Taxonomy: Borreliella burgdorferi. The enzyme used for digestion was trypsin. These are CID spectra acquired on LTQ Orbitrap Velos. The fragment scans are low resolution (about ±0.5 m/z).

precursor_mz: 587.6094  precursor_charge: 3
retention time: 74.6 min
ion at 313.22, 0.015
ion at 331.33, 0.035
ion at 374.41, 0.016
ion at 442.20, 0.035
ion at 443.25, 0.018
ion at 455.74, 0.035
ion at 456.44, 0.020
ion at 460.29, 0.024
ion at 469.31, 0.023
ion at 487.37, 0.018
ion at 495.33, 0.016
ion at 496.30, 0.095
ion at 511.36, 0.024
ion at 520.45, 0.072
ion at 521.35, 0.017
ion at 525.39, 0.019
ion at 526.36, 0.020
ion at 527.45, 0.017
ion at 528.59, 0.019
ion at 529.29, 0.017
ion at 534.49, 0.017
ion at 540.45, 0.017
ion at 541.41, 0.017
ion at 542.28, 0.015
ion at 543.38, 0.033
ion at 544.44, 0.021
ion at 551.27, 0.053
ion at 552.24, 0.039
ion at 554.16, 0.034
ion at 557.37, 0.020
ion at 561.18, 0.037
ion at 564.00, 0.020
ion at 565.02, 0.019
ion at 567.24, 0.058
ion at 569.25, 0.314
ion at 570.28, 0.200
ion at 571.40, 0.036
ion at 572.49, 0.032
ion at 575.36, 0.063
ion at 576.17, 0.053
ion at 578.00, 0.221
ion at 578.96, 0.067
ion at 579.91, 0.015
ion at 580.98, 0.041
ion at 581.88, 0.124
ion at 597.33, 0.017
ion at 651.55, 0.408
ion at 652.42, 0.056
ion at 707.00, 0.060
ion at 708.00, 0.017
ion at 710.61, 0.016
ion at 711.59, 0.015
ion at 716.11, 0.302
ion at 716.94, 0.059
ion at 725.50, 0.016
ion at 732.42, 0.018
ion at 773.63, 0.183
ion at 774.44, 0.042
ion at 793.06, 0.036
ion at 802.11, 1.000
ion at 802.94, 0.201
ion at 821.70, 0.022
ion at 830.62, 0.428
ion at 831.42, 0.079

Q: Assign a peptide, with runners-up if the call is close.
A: TGGDEFDESIIKYMR
Reliability: 0.99

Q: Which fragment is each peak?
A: 469.31 y(3), 455.74 y(7)^2, 520.45 y(8)^2, 578.00 y(9)^2, 651.55 y(10)^2, 716.11 y(11)^2, 773.63 y(12)^2, 802.11 y(13)^2, 830.62 y(14)^2, 460.29 b(5), 442.20 b(5)-H2O, 581.88 precursor-H2O^3